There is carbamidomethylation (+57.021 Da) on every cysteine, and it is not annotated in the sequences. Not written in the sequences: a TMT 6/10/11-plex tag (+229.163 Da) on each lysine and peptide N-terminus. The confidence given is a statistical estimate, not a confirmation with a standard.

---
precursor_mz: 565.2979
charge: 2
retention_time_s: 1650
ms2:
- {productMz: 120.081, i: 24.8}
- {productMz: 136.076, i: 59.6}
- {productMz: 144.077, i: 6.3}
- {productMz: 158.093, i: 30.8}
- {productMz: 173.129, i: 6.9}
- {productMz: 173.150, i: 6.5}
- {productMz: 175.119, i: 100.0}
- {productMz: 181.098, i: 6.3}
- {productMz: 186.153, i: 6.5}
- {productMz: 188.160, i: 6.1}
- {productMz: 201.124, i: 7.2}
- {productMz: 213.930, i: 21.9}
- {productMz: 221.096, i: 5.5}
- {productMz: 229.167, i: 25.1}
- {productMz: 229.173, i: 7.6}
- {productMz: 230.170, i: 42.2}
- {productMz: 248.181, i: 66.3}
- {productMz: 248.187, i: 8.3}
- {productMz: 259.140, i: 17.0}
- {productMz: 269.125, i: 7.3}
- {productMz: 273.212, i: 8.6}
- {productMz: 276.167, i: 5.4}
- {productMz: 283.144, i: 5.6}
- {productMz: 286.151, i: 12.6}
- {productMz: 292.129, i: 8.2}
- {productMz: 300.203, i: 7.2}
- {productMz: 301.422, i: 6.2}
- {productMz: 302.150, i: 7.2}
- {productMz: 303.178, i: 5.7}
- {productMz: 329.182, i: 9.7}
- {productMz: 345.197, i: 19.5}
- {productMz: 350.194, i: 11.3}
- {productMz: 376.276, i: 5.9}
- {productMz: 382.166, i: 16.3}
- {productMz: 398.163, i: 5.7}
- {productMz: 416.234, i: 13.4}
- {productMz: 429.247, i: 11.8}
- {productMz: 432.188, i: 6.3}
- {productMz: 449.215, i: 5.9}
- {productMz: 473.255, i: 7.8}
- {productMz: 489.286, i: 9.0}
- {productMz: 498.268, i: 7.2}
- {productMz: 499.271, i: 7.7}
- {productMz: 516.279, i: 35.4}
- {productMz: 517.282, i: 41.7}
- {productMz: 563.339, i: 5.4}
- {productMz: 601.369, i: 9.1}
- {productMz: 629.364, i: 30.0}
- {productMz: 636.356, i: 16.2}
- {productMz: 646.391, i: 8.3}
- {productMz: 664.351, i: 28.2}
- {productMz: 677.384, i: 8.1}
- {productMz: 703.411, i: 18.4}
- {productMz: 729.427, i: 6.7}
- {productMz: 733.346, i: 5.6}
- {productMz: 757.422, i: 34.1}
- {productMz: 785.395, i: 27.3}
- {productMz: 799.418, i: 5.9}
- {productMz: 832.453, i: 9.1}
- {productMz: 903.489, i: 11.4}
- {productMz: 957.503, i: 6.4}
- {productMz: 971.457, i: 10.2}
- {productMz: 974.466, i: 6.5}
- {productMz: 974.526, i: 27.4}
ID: DATFYQR
How sure: firm
Formula: C48[13C]4H77N12[15N]O15
Monoisotopic mass: 1128.5767 Da
Explained intensity: 44%
Bond coverage: 6 of 6
From protein: Protein KRI1 homolog (Kri1, Q8VDQ9)
Position in protein: 84-90
Observed mass: 1128.581 Da
Fragment ions: 175.12 is y1; 136.08 is imm(Y); 230.17 is intact tag; 517.28 is b3; 158.09 is y1-NH3; 664.35 is b4; 785.40 is y6; 120.08 is imm(F); 345.20 is b1; 636.36 is a4; 416.23 is b2; 286.15 is y2-NH3; 489.29 is a3; 499.27 is b3-H2O; 449.22 is y3-NH3; 303.18 is y2

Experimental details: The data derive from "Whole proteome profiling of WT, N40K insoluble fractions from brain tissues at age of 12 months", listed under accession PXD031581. The sample material stems from Mus musculus. Sample conditions: run type: fraction series; material: hippocampus; time: 12 months of age; extract: RIPA-insoluble fraction (8 M urea, 2% SDS); tmt mix: wild type and N40K transgenic; fraction: 36. The enzyme used for digestion was trypsin. Mass spectrometer Q Exactive HF, fragmentation HCD.